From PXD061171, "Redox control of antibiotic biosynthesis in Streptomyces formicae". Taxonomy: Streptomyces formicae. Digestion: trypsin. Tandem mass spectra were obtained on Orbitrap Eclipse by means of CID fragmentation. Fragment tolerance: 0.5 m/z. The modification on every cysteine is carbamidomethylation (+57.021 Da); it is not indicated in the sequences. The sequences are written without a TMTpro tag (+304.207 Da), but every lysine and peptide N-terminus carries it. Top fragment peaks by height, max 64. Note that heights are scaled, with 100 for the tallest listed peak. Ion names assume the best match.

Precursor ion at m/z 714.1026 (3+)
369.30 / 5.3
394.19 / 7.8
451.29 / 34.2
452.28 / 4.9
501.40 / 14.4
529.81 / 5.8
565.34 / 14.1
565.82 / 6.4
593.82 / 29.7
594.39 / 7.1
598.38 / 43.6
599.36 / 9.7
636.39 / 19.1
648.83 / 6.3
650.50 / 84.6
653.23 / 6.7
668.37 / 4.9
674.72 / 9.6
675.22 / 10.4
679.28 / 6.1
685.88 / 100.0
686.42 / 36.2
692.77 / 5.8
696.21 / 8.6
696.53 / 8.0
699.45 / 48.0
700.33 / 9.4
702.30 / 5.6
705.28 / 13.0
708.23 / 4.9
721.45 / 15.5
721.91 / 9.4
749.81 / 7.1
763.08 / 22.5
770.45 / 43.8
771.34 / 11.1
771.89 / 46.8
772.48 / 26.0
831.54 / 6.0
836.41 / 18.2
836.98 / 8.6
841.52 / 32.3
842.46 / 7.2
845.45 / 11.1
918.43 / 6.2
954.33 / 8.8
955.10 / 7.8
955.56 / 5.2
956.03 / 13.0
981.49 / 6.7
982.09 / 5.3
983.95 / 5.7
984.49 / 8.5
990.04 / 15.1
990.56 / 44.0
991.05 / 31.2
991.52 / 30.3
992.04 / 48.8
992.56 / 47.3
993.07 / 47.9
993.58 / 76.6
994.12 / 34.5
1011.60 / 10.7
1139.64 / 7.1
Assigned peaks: 451.29 (y1 +K), 598.38 (y2 +F), 699.45 (y3 +T), 770.45 (y4 +A), 841.52 (y5 +A), 1011.60 (y7 +GL), 1139.64 (y9 +GA), 702.30 (y11²⁺ +TY), 369.30 (b1²⁺ +K), 501.40 (b3²⁺ +TY), 529.81 (b4²⁺ +G), 565.34 (b5²⁺ +A), 593.82 (b6²⁺ +G), 650.50 (b7²⁺ +L), 685.88 (b8²⁺ +A), 721.45 (b9²⁺ +A), 771.89 (b10²⁺ +T), 845.45 (b11²⁺ +F), 763.08 (b10-H2O²⁺), 836.41 (b11-H2O²⁺), 452.28 (y1 13C), 599.36 (y2 13C), 700.33 (y3 13C), 771.34 (y4 13C), 842.46 (y5 13C)
Proposed peptide: KTYGAGLAATFK (high, 99%)
Modified residues: only the fixed ones
Molecular formula: C81[13C]21H165N17[15N]6O25
Monoisotopic mass: 2139.2874 Da
Precursor error: -0.6 ppm
Share of listed intensity explained: 49%
Cleavages seen: 10 of 11
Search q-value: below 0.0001
From protein: Branched-chain amino acid ABC transporter, amino acid-binding protein (KY5_1964, A0A291Q5U5)
Residues: 197-208
Precursor neutral mass: 2139.286 Da
Residues whose order the peaks leave open: T2-Y3